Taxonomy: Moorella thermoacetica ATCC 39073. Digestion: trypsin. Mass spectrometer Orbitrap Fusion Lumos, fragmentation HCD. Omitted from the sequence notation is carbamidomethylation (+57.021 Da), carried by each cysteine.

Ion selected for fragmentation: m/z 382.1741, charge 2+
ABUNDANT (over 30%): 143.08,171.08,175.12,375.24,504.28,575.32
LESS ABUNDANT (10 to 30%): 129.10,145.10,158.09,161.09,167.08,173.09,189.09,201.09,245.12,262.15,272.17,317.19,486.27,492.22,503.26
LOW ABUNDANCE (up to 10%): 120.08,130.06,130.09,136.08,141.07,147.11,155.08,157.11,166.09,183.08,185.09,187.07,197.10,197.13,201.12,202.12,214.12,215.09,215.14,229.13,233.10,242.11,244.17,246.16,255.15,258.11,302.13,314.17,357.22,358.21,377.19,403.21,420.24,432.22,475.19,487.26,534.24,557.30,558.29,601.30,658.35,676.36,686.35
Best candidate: EMADAAR
Confidence in the match: very likely
Mods: none | Calculated mass: 762.3330 Da | Explained intensity: 15% | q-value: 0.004 | Order taken from the database: E1-M2
What each peak is: {"157.11": "y1-H2O", "158.09": "y1-NH3", "175.12": "y1", "229.13": "y2-NH3", "233.10": "a2", "246.16": "y2", "317.19": "y3", "432.22": "y4", "503.26": "y5"}
Probable second peptide in the scan: STAEISR [z=2] - b2 189.09, y2 262.15, y3 375.24, y4 504.28, y5 575.32, y6 676.36